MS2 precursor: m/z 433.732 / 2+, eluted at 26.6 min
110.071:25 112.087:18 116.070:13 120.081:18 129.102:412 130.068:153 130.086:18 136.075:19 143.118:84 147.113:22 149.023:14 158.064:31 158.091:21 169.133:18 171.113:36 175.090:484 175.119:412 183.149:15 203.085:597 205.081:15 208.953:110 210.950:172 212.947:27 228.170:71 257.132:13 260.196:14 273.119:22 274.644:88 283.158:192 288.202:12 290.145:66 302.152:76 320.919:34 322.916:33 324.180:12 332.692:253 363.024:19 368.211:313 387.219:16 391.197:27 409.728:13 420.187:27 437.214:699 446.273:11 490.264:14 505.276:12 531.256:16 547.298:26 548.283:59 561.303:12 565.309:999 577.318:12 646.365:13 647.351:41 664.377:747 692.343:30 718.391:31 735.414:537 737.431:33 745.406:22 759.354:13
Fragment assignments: 112.087 R-NH3 immonium, 120.081 F immonium, 143.118 int AV-CO, 158.091 y1-NH3, 171.113 int AV, 175.090 a2, 175.119 y1, 203.085 b2, 228.170 int VK, 273.119 y2-NH3, 274.644 y4-NH3^2+, 283.158 y4^2+, 290.145 y2, 302.152 b3, 324.180 y5-NH3^2+, 332.692 y5^2+, 368.211 y6^2+, 391.197 int KFD, 420.187 y3-NH3, 437.214 y3, 446.273 int AVKF, 490.264 int VKFD, 547.298 y4-H2O, 548.283 y4-NH3, 565.309 y4, 577.318 b5, 646.365 y5-H2O, 647.351 y5-NH3, 664.377 y5, 692.343 b6, 718.391 y6-NH3, 735.414 y6
Sequences that fit:
- MAVKFDR (prob. 0.99)
Molecular formula: C38H63N11O10S
Matched intensity: 82%
Source protein: tRNA-dihydrouridine(20) synthase [NAD(P)+]-like (DUS2, Q9NX74)
Measured neutral mass: 865.449 Da
Order not shown by the fragments: none

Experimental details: Material from Homo sapiens was analysed. Protein digestion was performed with trypsin. MS2 fragmentation method: HCD.